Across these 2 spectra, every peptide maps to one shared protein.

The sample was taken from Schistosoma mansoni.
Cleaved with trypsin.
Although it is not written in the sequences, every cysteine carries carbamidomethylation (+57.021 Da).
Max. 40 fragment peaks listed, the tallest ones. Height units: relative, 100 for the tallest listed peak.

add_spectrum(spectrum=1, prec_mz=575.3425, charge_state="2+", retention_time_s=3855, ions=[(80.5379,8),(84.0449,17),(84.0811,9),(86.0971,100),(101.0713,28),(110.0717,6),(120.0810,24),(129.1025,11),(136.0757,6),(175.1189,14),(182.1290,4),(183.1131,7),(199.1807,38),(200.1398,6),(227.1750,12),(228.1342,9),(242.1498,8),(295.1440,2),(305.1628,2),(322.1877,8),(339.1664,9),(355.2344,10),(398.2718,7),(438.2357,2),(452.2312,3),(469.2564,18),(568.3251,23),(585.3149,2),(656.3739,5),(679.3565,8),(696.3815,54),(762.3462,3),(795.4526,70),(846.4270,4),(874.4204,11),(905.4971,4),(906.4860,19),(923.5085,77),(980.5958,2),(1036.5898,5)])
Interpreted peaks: [(84.04, "immonium Q-NH3"), (86.10, "immonium L/I"), (101.07, "immonium Q"), (120.08, "immonium F"), (175.12, "y1"), (199.18, "a2"), (200.14, "internal QV-CO"), (227.18, "b2"), (228.13, "internal QV"), (242.15, "internal LQ"), (295.14, "internal FF"), (305.16, "y2-NH3"), (322.19, "y2"), (355.23, "b3"), (452.23, "y3-NH3"), (469.26, "y3"), (568.33, "y4"), (679.36, "y5-NH3"), (696.38, "y5"), (795.45, "y6"), (906.49, "y7-NH3"), (923.51, "y7"), (1036.59, "y8")]
ID: LLQVQVFFR
Confidence: 0.99
Runners-up: none

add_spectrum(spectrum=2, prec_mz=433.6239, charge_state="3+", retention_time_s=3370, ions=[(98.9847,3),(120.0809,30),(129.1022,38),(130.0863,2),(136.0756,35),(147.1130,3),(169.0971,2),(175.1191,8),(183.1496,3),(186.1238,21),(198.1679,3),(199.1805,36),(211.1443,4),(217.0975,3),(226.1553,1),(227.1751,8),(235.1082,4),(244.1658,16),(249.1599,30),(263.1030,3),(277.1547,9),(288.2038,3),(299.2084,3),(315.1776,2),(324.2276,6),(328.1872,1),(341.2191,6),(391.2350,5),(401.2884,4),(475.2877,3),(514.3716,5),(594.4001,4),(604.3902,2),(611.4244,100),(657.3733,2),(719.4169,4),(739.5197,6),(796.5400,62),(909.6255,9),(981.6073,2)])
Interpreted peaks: [(136.08, "immonium Y"), (175.12, "y1"), (183.15, "internal PL-CO"), (186.12, "internal GK"), (199.18, "a2"), (211.14, "internal PL"), (226.16, "internal KP"), (227.18, "b2"), (249.16, "internal IY-CO"), (277.15, "internal IY"), (288.20, "y2"), (299.21, "internal LGK"), (324.23, "internal PLL"), (401.29, "y3"), (514.37, "y4"), (594.40, "y5-NH3"), (611.42, "y5"), (739.52, "y6"), (796.54, "y7"), (909.63, "y8")]
ID: IIYLGKPLLLR
Confidence: 0.99
Runners-up: none

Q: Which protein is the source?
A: 2-phosphoxylose phosphatase 1 (A0A3Q0KN94).

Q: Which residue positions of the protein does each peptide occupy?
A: LLQVQVFFR (7-15), IIYLGKPLLLR (377-387).

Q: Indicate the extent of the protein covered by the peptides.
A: covered=20; length=423 residues; coverage=5%